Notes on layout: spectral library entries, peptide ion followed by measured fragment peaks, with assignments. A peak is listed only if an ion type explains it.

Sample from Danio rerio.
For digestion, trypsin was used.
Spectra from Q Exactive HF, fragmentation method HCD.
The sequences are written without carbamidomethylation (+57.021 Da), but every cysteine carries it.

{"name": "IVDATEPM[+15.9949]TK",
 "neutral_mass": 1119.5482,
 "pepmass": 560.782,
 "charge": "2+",
 "peak_mz": [185.165,213.160,328.186,428.248,492.248,722.338,729.373,793.370,844.403,908.404,943.470,1007.470],
 "h": [100,40,18,18,60,13,7,21,38,71,7,12],
 "assignment": ["a2","b2","b3","y4-CH4SO","y4","y6","y7-CH4SO","y7","y8-CH4SO","y8","y9-CH4SO","y9"]}
Certainty: almost certain, 99%

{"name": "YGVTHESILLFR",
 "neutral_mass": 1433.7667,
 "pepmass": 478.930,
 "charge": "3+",
 "peak_mz": [175.119,322.187,435.271,507.790,508.288,548.355,558.309,636.353,748.469,877.507],
 "h": [69,53,93,49,57,91,31,86,83,100],
 "assignment": ["y1","y2","y3","y8^2+","y8^2+ 13C","y4","y9^2+","y11^2+","y6","y7"]}
Certainty: almost certain, 99%